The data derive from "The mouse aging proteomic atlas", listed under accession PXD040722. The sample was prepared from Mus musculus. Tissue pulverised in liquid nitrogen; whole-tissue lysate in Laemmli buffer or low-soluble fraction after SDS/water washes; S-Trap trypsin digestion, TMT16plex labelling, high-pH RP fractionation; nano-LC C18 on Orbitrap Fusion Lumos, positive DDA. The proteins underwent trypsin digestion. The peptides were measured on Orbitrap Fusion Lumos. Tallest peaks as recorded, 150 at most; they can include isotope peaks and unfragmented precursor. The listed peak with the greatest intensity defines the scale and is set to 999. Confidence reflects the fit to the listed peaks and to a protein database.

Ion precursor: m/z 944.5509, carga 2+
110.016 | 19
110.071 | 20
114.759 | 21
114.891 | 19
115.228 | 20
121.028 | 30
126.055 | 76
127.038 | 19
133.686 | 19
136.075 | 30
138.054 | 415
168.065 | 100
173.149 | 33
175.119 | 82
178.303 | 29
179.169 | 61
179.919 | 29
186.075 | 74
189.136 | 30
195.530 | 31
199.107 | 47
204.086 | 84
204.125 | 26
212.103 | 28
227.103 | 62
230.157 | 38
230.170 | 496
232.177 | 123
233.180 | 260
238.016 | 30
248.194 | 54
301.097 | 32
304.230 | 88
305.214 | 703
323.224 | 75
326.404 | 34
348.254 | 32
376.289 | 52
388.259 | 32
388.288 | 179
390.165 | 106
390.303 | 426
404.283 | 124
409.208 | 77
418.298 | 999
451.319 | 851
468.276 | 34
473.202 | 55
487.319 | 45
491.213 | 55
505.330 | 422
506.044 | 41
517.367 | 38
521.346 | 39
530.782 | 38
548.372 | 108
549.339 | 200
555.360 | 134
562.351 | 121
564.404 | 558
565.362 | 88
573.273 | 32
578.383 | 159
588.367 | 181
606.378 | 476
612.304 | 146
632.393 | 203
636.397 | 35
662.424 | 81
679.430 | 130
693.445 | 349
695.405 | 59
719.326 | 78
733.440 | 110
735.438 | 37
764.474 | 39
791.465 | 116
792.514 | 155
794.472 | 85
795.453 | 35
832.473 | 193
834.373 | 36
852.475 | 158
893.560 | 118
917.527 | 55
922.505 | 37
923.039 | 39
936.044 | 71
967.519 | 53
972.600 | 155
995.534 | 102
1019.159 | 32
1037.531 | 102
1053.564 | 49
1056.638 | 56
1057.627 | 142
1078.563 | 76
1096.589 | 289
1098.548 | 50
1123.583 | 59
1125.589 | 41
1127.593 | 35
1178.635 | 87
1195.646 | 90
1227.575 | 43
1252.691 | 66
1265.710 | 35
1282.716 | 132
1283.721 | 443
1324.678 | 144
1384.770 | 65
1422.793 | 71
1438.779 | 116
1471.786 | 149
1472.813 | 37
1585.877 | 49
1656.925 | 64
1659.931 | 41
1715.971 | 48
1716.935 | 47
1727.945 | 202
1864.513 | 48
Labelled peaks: 451.319 y1 +K(+304.21) | 564.404 y2 +L | 693.445 y3 +E | 792.514 y4 +V | 893.560 y5 +T | 1282.716 y8 +PEY | 418.298 b1 +(+304.21)-L | 505.330 b2 +S | 606.378 b3 +T | 832.473 b5 +PE | 995.534 b6 +Y | 1096.589 b7 +T | 1195.646 b8 +V | 487.319 b2-H2O | 588.367 b3-H2O | 1078.563 b7-H2O | 390.303 a1 | 578.383 a3 | 199.107 internal TP | 227.103 internal PE | 390.165 internal PEY | 491.213 internal TPEY | 719.326 internal PEYTVE | 136.075 Y immonium | 305.214 tag ion
Likeliest peptide: (+304.21)-LSTPEYTVELK(+304.21)
Confidence: confident, 99%
Molecular formula: C74[13C]14H144N14[15N]4O26
Calculated monoisotopic mass: 1887.0850 Da
Error: +1.2 ppm
Intensity explained: 46%
Backbone bonds with an ion: 9 of 10
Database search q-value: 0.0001
Source protein: Rho GTPase-activating protein 27 (Arhgap27, A2AB59)
Taxon: Mus musculus